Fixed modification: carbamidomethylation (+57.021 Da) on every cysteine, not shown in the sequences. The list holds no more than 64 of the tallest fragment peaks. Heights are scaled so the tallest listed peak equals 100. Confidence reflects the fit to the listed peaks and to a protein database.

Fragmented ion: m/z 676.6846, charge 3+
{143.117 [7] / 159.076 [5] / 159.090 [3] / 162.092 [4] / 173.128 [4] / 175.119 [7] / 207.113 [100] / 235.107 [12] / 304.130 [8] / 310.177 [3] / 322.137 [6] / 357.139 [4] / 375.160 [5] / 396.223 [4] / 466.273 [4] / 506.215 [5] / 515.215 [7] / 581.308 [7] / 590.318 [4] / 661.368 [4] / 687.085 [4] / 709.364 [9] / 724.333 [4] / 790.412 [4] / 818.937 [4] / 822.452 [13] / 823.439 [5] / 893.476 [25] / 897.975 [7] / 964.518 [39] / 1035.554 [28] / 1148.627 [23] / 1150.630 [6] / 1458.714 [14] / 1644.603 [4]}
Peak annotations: y1 +R = 175.119 | y3 +YK = 466.273 | y4 +D = 581.308 | y5 +Q = 709.364 | y6 +I = 822.452 | y7 +A = 893.476 | y8 +A = 964.518 | y9 +A = 1035.554 | y10 +L = 1148.627 | b2 +SF = 235.107 | b3 +S = 322.137 | b3-H2O = 304.130 | b4-H2O = 375.160 | a2 = 207.113 | SA internal = 159.076
Potential peptides:
  SFSASASEILAAAIQDYKR | 0.99
Mods: none; Formula: C89H142N24O30; Monoisotopic mass: 2027.0324 Da; Mass error: -0.2 ppm; Explained intensity: 74%; Cleavages seen: 11 of 18; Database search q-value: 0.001; Measured neutral mass: 2027.032 Da; Peptide ends: one end was not made by the enzyme

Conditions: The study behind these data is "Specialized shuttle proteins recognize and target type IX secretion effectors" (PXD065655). The biological material was derived from Flavobacterium johnsoniae. Sample details: strain: CJ1827 (streptomycin-resistant derivative of ATCC 17061); material: cell lysate; medium: Casitone Yeast Extract (CYE); extract: anti-GFP co-immunoprecipitation after DSSO cross-linking. Proteins were cut into peptides with trypsin. Spectra from Q Exactive Plus. The software merged each recognised isotope cluster into one peak at charge 1.